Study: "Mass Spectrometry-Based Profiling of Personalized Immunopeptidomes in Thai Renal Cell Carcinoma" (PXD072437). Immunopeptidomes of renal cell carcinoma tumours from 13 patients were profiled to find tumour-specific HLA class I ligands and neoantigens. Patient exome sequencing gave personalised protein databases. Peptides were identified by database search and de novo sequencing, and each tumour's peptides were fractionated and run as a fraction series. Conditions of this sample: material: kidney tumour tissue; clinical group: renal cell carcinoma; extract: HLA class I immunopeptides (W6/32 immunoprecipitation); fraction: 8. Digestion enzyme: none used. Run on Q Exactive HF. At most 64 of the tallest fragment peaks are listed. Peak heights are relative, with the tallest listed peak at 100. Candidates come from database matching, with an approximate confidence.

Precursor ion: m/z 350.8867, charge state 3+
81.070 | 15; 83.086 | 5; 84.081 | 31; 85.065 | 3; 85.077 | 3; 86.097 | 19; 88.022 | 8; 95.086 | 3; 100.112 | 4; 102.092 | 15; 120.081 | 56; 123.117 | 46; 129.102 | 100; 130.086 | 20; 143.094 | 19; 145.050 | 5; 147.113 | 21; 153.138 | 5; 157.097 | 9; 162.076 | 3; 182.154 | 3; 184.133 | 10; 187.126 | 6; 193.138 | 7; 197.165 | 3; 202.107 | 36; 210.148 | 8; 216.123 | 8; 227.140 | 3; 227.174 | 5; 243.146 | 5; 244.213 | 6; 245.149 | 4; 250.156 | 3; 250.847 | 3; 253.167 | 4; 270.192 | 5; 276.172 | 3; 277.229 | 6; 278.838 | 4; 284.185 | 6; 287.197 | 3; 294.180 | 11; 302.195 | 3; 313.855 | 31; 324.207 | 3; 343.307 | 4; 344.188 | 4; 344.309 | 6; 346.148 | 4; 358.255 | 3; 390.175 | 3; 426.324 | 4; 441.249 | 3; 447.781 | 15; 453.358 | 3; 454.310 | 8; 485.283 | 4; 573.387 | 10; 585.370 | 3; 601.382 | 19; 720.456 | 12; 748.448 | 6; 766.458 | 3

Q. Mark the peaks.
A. y1 = 147.11, y2 = 294.18, y3 = 441.25, y7++ = 447.78, b2 = 157.10, y1-NH3 = 130.09, y2-H2O = 276.17, a2 = 129.10, internal LRAL = 454.31, immonium K-NH3 = 84.08, immonium L/I = 86.10, immonium F = 120.08

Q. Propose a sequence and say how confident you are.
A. GVLRALFFK (0.95)